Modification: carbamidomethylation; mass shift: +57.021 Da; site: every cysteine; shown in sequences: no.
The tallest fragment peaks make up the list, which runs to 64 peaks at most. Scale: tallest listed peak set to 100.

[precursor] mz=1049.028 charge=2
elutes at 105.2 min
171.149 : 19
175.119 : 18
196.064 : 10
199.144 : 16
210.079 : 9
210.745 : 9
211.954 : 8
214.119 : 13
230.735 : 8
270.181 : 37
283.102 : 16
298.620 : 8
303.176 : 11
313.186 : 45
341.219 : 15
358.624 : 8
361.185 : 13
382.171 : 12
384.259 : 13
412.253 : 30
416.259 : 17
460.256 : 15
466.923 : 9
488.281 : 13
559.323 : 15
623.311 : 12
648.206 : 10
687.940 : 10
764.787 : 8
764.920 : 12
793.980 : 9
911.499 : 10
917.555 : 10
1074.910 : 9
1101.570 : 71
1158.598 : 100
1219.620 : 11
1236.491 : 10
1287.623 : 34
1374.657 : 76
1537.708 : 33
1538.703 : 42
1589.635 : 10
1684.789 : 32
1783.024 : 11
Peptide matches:
  VVAAAFYSEGPTGSCALLQR [90%]
Mods: only the fixed ones | Calculated monoisotopic mass: 2096.0361 Da | Matched intensity: 34% | Bond coverage: 8 of 19 | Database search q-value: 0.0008
Peaks accounted for:
m/z 313.186: internal-VAAA
m/z 1538.703: y14+
m/z 270.181: b3+
m/z 412.253: b5+
m/z 171.149: a2+
m/z 175.119: y1+
m/z 416.259: y3+
m/z 199.144: b2+
m/z 341.219: b4+
m/z 559.323: b6+
m/z 214.119: internal-AAA
m/z 361.185: internal-AAAF
m/z 384.259: a5+
m/z 303.176: y2+

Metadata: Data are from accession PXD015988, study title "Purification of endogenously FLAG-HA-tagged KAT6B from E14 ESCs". Source organism: Mus musculus. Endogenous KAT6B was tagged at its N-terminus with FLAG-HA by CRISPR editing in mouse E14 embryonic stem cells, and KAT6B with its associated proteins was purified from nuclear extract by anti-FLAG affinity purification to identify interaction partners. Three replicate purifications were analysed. Recorded for this sample: strain: E14 embryonic stem cells; material: nuclear extract; genotype: endogenous N-terminal FLAG-HA-tagged Kat6b; treatment: FLAG affinity purification, bait KAT6B; extract: anti-FLAG pull-down eluate, in-gel trypsin digest. The proteins underwent trypsin digestion. Which instrument and fragmentation? Orbitrap Fusion Lumos and HCD.